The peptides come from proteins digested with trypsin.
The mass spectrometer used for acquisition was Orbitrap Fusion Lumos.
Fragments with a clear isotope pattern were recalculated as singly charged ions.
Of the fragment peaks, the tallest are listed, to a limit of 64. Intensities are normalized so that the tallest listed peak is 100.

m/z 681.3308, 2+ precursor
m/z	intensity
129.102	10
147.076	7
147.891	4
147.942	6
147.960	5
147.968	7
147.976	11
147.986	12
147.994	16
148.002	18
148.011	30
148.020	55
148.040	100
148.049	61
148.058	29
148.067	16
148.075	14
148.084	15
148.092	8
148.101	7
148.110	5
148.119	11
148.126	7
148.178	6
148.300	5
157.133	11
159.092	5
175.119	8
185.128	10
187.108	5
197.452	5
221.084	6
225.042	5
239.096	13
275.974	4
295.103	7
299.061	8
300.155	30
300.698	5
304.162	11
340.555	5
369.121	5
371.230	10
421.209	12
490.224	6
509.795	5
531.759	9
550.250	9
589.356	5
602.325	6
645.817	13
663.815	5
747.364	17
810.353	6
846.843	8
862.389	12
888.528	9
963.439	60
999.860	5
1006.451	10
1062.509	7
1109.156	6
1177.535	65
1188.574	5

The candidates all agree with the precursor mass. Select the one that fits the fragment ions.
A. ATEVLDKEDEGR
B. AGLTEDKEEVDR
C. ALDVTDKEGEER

Candidate C. Matched b and y ion counts: 2 for A, 2 for B and 12 for C.

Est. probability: 99%
Fragment matches: 1177.535 = y10 | 963.439 = y8 | 300.155 = b3 | 747.364 = y6 | 645.817 = y11^2 | 862.389 = y7 | 157.133 = a2 | 304.162 = y2 | 185.128 = b2 | 531.759 = y9^2 | 175.119 = y1 | 1062.509 = y9 | 490.224 = y4